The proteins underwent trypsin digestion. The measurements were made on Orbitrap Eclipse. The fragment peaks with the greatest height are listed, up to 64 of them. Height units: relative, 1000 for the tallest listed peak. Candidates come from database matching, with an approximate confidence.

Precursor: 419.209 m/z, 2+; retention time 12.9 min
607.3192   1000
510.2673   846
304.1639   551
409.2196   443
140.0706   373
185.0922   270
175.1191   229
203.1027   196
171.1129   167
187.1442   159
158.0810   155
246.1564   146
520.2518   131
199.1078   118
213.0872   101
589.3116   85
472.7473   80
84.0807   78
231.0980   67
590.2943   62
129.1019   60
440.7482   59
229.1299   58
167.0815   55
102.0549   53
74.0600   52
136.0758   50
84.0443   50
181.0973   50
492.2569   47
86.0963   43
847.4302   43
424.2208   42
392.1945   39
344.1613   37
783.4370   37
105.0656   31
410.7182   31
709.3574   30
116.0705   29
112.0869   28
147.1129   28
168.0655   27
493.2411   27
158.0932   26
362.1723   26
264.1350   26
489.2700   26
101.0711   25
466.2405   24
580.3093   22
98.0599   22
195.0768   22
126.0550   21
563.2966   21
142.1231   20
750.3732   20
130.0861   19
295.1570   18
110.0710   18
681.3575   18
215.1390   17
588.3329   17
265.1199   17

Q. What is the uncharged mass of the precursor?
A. 836.403 Da, from (m/z − 1.00728) × 2.

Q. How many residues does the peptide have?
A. Peptide length = 7 residues.

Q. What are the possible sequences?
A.
  ETPTYAR | almost certain, 99%

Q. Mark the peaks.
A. 175.12 [y(1)] | 246.16 [y(2)] | 409.22 [y(3)] | 510.27 [y(4)] | 607.32 [y(5)] | 304.16 [y(5)++] | 231.10 [b(2)] | 158.09 [y(1)-NH3] | 229.13 [y(2)-NH3] | 392.19 [y(3)-NH3] | 492.26 [y(4)-H2O] | 493.24 [y(4)-NH3] | 589.31 [y(5)-H2O] | 590.29 [y(5)-NH3] | 295.16 [y(5)-H2O++] | 213.09 [b(2)-H2O] | 102.05 [a(1)] | 203.10 [a(2)] | 171.11 [internal-TP-CO] | 181.10 [internal-TP-H2O] | 199.11 [internal-TP] | 265.12 [internal-TY] | 344.16 [internal-PTY-H2O] | 362.17 [internal-PTY] | 74.06 [Imm-T] | 84.04 [Imm-E-H2O] | 112.09 [Imm-R-NH3] | 136.08 [Imm-Y]

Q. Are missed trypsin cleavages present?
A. There are none.

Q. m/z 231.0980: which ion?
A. What appears at m/z 231.0980 is b(2), namely the first 2 residues (ET), charge 1+.